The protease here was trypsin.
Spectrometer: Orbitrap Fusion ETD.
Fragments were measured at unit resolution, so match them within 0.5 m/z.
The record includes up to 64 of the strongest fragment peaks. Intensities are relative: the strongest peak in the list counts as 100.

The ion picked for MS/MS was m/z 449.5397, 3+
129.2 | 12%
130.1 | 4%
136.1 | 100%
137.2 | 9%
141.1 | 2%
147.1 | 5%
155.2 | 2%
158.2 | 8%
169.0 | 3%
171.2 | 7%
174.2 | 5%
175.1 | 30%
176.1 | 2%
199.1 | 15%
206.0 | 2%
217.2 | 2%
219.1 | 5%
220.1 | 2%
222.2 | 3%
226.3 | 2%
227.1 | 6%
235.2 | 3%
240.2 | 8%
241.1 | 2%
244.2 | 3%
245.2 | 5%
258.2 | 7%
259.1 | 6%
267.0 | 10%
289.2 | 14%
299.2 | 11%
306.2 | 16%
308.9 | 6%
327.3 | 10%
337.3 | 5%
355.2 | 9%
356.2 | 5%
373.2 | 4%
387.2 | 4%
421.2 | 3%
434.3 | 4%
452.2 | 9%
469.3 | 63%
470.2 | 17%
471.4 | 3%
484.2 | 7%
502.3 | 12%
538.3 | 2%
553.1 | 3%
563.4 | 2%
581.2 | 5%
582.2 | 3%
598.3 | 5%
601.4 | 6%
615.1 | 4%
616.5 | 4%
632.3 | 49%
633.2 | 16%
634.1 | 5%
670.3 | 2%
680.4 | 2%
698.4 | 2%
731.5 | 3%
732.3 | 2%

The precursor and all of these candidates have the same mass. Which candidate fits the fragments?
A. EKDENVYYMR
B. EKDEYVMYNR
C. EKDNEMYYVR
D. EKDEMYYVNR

The answer is A. Matched ions (b and y): 12 for A, 8 for B, 10 for C and 7 for D.

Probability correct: 0.99
Interpreted peaks:
y1	175.1
y2	306.2
y3	469.3
y4	632.3
b2	258.2
b3	373.2
b4	502.3
y1-NH3	158.2
y2-NH3	289.2
y3-NH3	452.2
b2-H2O	240.2
b3-H2O	355.2
b4-H2O	484.2
b5-H2O	598.3
immonium Y	136.1
y3 M+1	470.2
y4 M+1	633.2